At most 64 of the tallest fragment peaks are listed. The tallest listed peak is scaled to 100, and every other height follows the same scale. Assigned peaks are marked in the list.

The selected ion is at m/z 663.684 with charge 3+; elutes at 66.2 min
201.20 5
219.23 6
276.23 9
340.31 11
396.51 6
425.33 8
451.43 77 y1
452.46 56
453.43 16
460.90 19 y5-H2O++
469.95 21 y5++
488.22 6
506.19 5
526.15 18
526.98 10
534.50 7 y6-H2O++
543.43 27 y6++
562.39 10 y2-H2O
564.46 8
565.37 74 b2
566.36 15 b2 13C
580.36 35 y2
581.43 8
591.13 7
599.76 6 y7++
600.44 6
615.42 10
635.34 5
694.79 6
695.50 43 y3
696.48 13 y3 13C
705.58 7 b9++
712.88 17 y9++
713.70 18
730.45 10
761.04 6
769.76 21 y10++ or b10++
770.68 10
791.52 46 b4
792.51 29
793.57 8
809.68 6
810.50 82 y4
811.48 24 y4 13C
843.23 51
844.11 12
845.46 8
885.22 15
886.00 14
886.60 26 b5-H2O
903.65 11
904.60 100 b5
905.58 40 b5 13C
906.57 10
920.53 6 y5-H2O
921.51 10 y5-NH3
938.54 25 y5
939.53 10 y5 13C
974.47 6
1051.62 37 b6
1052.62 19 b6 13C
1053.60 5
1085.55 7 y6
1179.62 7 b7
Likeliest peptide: (itraq8)-M(ox)LPELFQDDEK(itraq8)
Estimated probability: 0.99
Chemical formula: C74[13C]14H141N19[15N]2O28S; Monoisotopic mass: 1988.0386 Da; Explained intensity: 66%; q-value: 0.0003; Source protein: Unconventional myosin-Va (Myo5a, Q9QYF3); Protein positions: 587-597

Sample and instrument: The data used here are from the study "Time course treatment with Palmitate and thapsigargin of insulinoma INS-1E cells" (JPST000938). Sample species: Rattus rattus. Sample conditions: material: INS-1E insulinoma cells; strain: INS-1E. For digestion, trypsin was used. MS2 spectra: CID, acquired on LTQ Orbitrap Velos. Expect fragment mass errors of up to 0.5 m/z.